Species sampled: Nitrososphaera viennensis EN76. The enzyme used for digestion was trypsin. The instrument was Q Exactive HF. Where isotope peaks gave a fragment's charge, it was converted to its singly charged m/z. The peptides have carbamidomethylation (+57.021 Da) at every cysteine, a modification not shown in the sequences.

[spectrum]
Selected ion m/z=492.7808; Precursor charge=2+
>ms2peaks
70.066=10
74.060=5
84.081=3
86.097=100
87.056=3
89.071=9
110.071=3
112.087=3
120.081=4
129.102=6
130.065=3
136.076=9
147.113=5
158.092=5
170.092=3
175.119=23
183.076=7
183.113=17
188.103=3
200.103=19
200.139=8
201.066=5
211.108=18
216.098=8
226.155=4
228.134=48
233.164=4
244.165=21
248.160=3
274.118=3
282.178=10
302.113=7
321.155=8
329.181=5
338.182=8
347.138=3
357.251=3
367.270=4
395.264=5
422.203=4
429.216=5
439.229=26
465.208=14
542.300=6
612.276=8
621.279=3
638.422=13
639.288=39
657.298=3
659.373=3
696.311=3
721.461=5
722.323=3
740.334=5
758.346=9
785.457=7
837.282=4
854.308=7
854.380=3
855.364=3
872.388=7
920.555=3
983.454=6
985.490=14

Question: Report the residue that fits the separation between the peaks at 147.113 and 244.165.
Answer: Difference 97.052, in line with proline (P) (residue mass 97.053).

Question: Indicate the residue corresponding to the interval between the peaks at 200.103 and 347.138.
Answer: The residue mass of methionine (M) with oxidation is 147.035, which matches the gap of 147.035.

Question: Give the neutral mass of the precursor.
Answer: Using (m/z − 1.00728) × 2, the mass is 983.547 Da.

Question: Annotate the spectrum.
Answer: 147.113 y1+, 244.165 y2+, 357.251 y3+, 638.422 y6+, 785.457 y7+, 200.103 b2+, 347.138 b3+, 129.102 y1-H2O+, 226.155 y2-H2O+, 721.461 y7-CH4SO+, 183.076 b2-NH3+, 282.178 int PAL, 395.264 int PALI, 429.216 int M(ox)PAL, 70.066 immonium P, 84.081 immonium K-NH3, 86.097 immonium L/I

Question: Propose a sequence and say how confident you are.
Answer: AQM(ox)PALIPK (very strong)

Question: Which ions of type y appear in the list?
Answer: y1, y2, y3, y6 and y7.

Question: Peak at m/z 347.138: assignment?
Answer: The signal at m/z 347.138 is annotated b3+: the first 3 residues (AQM), charge 1+.

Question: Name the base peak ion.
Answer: At m/z 86.097 the ion is immonium L/I, which denotes the immonium ion of leucine or isoleucine.

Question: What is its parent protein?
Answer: Ammonia monooxygenase, subunit C (amoC6, A0A060HNS7), residues 2 to 10 (shared; other genes: 1).